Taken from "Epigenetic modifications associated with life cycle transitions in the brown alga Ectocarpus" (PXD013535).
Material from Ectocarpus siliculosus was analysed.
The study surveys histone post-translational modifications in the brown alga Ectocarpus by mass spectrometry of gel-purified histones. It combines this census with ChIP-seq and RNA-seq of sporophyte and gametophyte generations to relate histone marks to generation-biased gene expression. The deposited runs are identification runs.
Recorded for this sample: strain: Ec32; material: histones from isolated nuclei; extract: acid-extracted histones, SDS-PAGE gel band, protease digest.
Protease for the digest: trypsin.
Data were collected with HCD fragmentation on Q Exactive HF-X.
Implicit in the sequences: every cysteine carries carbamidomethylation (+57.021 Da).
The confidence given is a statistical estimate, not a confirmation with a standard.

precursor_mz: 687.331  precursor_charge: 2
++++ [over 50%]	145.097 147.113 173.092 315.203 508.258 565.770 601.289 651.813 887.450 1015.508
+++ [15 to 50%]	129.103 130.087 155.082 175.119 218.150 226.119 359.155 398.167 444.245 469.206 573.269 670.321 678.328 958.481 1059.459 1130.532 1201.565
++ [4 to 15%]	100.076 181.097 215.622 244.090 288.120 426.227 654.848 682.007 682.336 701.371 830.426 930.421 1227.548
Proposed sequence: ATADGAGEKEEPAK, 99%
PTMs: none | Theoretical neutral mass: 1372.6470 Da | Matched intensity: 88% | Cleavages seen: 11 of 13 | Species: Ectocarpus siliculosus | Measured neutral mass: 1372.647 Da | Peptide ends: one end was not made by the enzyme
Interpreted peaks:
315.203 y3
601.289 y12^2
887.450 y8
173.092 b2
508.258 y10^2
1015.508 y10
145.097 a2
565.770 y11^2
147.113 y1
651.813 y13^2
226.119 b3-18
155.082 b2-18
678.328 prec-18^2
1130.532 y11
129.103 y1-18
1059.459 b11
1201.565 y12
359.155 b4
958.481 y9
130.087 y1-17
444.245 y4
469.206 b6-18
398.167 b5-18
218.150 y2
930.421 b10
1227.548 b13
288.120 internal TAD
830.426 y7